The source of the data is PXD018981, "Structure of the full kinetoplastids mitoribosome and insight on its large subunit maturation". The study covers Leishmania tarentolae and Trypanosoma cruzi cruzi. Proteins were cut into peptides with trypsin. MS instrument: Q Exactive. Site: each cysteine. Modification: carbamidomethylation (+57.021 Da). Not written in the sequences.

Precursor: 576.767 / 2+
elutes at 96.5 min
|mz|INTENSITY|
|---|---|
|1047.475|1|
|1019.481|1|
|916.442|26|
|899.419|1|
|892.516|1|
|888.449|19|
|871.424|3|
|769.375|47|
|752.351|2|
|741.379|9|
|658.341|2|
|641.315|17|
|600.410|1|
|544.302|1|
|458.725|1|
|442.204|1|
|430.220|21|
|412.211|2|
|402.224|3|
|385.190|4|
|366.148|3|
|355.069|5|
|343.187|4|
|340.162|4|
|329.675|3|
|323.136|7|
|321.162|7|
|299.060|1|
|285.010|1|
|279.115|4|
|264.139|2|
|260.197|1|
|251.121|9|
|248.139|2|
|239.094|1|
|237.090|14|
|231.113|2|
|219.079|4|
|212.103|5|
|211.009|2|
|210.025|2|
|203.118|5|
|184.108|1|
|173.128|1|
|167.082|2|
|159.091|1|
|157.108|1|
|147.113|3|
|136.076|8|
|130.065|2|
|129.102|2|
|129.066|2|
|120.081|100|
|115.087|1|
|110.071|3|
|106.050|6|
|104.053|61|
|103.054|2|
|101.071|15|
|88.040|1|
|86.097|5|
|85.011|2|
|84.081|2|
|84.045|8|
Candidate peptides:
  RWSPNQFMS (99%)
Explained intensity: 84%
Bond coverage: 7 of 8
Organism: Leishmania tarentolae
Residues the ladder does not order: R1-W2
Fragment ions: y1+ 106.050 | y2+ 237.090 | b2+ 343.187 | b3+ 430.220 | b4++ 264.139 | b5+ 641.315 | b5++ 321.162 | b6+ 769.375 | b6++ 385.190 | b7+ 916.442 | b7++ 458.725 | b8+ 1047.475 | y1-H2O+ 88.040 | y2-H2O+ 219.079 | y3-H2O+ 366.148 | b3-H2O+ 412.211 | b6-NH3+ 752.351 | b7-NH3+ 899.419 | a3+ 402.224 | a6+ 741.379 | a7+ 888.449 | a8+ 1019.481 | internal PN-CO 184.108 | internal PN 212.103 | internal FM-CO 251.121 | internal FM 279.115 | internal PNQ 340.162 | imm. Q-NH3 84.045 | imm. Q 101.071 | imm. M 104.053 | imm. F 120.081 | imm. W 159.091